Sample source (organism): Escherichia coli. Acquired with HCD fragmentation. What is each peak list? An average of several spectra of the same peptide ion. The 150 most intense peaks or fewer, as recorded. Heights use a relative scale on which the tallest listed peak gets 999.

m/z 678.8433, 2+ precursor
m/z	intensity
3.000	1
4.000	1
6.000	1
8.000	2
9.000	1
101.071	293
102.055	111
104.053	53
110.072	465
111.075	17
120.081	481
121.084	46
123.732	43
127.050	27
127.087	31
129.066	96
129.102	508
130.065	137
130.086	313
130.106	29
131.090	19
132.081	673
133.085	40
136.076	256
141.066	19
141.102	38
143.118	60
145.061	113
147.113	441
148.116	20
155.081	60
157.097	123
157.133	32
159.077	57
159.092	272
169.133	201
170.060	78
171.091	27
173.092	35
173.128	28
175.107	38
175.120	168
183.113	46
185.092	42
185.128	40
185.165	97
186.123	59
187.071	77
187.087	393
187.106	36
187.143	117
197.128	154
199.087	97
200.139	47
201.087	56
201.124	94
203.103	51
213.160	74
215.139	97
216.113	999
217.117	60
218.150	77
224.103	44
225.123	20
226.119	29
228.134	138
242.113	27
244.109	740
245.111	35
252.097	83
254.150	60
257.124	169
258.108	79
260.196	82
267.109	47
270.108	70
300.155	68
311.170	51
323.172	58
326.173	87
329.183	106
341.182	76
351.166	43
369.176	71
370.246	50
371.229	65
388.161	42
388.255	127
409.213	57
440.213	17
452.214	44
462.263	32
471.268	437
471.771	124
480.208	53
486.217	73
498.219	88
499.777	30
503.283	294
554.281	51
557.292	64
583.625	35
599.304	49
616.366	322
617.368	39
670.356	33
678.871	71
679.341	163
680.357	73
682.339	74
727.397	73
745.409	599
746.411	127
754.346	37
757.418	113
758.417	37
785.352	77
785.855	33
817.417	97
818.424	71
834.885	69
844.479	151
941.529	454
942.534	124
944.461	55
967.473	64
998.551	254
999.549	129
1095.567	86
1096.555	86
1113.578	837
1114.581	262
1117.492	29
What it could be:
  GWN[Deamidated]GPVEIDQIK: 99%
Elemental formula: C61H93N15O20
Monoisotopic mass: 1355.6721 Da
Intensity explained: 58%
Cleavages seen: 10 of 11
From protein: Uracil phosphoribosyltransferase (upp, P0A8F0)
Residues: 56-67
Organism: Escherichia coli
Peak labels:
* 147.11 = y1
* 260.20 = y2
* 388.26 = y3
* 503.28 = y4
* 616.37 = y5
* 745.41 = y6
* 844.48 = y7
* 941.53 = y8
* 471.27 = y8++
* 998.55 = y9
* 499.78 = y9++
* 1113.58 = y10
* 557.29 = y10++
* 244.11 = b2
* 129.10 = y1-H2O
* 130.09 = y1-NH3
* 370.25 = y3-H2O
* 371.23 = y3-NH3
* 727.40 = y6-H2O
* 462.26 = y8-H2O++
* 1095.57 = y10-H2O
* 1096.56 = y10-NH3
* 216.11 = a2
* 127.09 = int GP-CO
* 155.08 = int GP
* 169.13 = int PV-CO
* 197.13 = int PV
* 254.15 = int GPV
* 270.11 = int N[Deamidated]GP
* 326.17 = int PVE
* 369.18 = int N[Deamidated]GPV
* 486.22 = int EIDQ
* 554.28 = int PVEID
* 682.34 = int PVEIDQ
* 101.07 = Imm-Q
* 102.06 = Imm-E
* 159.09 = Imm-W
* 130.11 = y1-H2O iso1
* 131.09 = y1-NH3 iso1
* 148.12 = y1 iso1
* 217.12 = a2 iso1
* 245.11 = b2 iso1
* 471.77 = y8++ iso1
* 617.37 = y5 iso1
* 746.41 = y6 iso1
* 942.53 = y8 iso1
* 999.55 = y9 iso1
* 1114.58 = y10 iso1